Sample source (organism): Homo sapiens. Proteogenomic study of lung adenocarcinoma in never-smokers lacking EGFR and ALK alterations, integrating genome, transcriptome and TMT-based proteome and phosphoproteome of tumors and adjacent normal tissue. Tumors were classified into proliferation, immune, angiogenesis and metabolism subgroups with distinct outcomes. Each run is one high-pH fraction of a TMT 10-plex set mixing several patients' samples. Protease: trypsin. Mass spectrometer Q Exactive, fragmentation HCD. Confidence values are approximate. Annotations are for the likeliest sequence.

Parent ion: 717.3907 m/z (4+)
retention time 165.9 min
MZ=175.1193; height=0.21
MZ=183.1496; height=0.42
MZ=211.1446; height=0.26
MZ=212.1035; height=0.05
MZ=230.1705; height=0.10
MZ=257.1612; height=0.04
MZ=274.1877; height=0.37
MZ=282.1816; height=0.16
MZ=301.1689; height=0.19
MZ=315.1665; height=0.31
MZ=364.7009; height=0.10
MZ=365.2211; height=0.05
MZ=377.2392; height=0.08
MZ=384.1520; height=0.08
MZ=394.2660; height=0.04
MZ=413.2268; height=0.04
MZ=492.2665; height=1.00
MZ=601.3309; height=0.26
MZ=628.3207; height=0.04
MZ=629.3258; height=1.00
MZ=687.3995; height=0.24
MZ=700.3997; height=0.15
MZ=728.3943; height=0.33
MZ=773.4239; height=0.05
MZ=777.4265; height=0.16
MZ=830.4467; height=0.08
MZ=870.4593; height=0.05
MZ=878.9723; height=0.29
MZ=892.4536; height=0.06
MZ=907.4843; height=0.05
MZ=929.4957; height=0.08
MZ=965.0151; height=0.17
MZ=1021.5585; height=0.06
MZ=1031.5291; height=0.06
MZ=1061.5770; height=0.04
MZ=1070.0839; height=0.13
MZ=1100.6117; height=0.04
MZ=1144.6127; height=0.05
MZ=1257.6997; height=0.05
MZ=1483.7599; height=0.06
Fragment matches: {"175.1193": "y1", "274.1877": "y2", "777.4265": "y6", "892.4536": "y7", "687.3995": "y11^2+", "773.4239": "y13^2+", "830.4467": "y14^2+", "878.9723": "y15^2+", "929.4957": "y16^2+", "965.0151": "y17^2+", "1021.5585": "y18^2+", "1070.0839": "y19^2+", "377.2392": "b1", "492.2665": "b2", "629.3258": "b3", "315.1665": "b3^2+", "728.3943": "b4", "364.7009": "b4^2+", "413.2268": "b5^2+", "257.1612": "y2-NH3", "1031.5291": "y8-NH3", "1144.6127": "y9-NH3", "1257.6997": "y10-NH3", "870.4593": "y15-NH3^2+", "1061.5770": "y19-NH3^2+", "601.3309": "a3", "700.3997": "a4", "183.1496": "internal PL-CO", "211.1446": "internal PL", "212.1035": "internal PN", "282.1816": "internal PLA", "384.1520": "internal PNGD", "230.1705": "intact tag"}
Best hit: [TMT6plex]-FDHVPLATPNGDVLIRDLNFEVR (confidence 99%)
Molecular formula: C127[13C]4H205N34[15N]O37
Precursor error: -0.1 ppm
Source protein: ATP-binding cassette sub-family D member 3 (ABCD3, P28288)
Taxon: Homo sapiens
Precursor neutral mass: 2865.534 Da
Order taken from the database: G11-D12, V13-R16, L18-E21